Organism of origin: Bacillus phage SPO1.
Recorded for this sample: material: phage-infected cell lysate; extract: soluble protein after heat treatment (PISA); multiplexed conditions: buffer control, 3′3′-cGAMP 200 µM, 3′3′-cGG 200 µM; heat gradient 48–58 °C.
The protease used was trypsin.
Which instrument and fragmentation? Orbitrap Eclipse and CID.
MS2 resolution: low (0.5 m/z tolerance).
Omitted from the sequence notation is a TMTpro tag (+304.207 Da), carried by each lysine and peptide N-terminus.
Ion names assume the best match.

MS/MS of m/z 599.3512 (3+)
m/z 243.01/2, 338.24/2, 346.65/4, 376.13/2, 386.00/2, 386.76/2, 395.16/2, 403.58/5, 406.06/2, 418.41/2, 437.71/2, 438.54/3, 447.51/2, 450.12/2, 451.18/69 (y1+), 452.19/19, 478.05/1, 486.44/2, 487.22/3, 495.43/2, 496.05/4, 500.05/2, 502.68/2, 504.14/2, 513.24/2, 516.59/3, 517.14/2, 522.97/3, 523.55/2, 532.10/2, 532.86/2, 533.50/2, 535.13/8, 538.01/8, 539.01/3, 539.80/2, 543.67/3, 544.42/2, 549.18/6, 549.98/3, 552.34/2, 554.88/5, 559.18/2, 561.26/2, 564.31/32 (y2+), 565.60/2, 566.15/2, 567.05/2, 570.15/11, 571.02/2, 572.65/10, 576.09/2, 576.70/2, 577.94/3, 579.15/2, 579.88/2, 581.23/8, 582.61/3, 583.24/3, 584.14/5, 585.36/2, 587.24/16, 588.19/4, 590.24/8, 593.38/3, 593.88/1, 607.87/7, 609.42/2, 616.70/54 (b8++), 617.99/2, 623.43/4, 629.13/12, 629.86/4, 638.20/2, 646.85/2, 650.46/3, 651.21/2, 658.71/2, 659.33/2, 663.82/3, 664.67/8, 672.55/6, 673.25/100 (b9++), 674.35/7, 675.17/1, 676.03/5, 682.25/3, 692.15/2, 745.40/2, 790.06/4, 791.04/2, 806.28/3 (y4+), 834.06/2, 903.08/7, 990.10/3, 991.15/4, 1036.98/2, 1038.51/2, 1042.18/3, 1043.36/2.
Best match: ELENLSNQLK (0.99)
Molecular formula: C66[13C]14H136N16[15N]4O25 | Theoretical neutral mass: 1795.0337 Da | Matched intensity: 43% | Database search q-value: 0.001 | Neutral mass: 1795.032 Da